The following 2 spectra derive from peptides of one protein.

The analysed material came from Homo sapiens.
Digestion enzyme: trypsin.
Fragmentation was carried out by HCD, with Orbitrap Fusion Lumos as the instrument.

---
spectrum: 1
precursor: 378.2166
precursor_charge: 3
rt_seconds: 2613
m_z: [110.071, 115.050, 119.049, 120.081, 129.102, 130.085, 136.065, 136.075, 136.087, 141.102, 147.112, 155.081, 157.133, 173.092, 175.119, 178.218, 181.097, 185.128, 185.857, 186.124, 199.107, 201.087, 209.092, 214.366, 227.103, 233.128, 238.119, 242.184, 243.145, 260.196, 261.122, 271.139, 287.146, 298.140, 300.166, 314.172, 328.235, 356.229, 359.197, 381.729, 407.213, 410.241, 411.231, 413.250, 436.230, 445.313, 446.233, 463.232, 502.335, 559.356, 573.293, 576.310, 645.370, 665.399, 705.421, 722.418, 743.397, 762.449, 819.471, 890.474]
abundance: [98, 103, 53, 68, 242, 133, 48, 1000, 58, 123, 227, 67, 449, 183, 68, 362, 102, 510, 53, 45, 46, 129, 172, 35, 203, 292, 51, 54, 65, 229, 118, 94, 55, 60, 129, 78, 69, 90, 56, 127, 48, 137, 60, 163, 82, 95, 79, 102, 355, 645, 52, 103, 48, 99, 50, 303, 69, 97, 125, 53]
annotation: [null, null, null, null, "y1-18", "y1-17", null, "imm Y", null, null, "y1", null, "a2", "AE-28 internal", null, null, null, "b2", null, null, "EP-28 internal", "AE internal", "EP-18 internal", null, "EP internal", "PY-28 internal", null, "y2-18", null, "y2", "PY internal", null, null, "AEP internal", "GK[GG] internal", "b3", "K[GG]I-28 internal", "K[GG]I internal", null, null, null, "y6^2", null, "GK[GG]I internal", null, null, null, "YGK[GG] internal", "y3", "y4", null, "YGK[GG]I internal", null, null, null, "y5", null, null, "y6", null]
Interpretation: LAEPYGK[GG]IK
Probability correct: 99%
Next best: n/a

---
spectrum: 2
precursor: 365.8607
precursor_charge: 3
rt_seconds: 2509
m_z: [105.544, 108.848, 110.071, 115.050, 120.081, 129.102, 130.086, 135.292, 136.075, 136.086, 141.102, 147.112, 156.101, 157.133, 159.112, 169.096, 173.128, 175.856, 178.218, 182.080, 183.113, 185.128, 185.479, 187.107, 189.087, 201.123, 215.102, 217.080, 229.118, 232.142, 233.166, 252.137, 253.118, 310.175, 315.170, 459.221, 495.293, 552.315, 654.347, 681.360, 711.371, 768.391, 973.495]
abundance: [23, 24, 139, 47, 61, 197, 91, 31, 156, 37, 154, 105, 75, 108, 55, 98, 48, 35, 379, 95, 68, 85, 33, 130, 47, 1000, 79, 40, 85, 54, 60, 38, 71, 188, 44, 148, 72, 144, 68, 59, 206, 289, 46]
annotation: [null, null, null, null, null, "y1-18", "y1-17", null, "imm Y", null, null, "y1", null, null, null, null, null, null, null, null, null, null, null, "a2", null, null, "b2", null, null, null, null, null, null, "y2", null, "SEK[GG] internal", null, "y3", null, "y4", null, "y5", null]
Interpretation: VDLSEK[GG]YK
Probability correct: 99%
Next best: n/a

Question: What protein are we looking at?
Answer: Matrin-3 (MATR3, P43243).

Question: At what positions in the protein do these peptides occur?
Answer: LAEPYGKIK (516-524), VDLSEKYK (566-573).

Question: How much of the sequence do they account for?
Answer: Coverage: 17 of 847 residues, 2%.